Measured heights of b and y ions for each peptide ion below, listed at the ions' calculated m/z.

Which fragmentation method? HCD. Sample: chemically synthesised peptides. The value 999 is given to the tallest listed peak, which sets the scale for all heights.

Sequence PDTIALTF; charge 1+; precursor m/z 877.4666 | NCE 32
166.086	40	y1
213.087	280	b2
267.134	60	y2
314.135	999	b3
427.219	290	b4
498.256	519	b5
611.340	130	b6

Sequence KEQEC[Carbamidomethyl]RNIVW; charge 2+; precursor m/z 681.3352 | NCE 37
205.097	474	y1
258.145	167	b2
304.166	154	y2
386.203	77	b3
416.193	128	b6^2+
473.214	999	b7^2+
529.756	602	b8^2+
579.290	179	b9^2+
617.288	51	y9^2+
687.394	90	y5
831.378	64	b6
847.424	423	y6
945.421	384	b7
976.467	410	y7
1058.505	243	b8
1104.526	781	y8
1157.573	115	b9
1233.568	858	y9

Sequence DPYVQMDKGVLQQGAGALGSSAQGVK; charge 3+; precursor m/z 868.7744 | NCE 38
147.113	190	y1
213.087	519	b2
246.181	60	y2
303.203	270	y3
376.150	999	b3
431.261	160	y4
475.219	260	b4
502.298	190	y5
589.330	190	y6
603.277	170	b5
676.362	140	y7
733.384	539	y8
846.468	230	y9
849.345	40	b7
917.505	90	y10
974.527	230	y11
1034.461	90	b9
1045.564	90	y12
1102.585	160	y13
1133.530	70	b10
1230.644	40	y14
1246.614	20	b11
1358.702	20	y15
1471.786	20	y16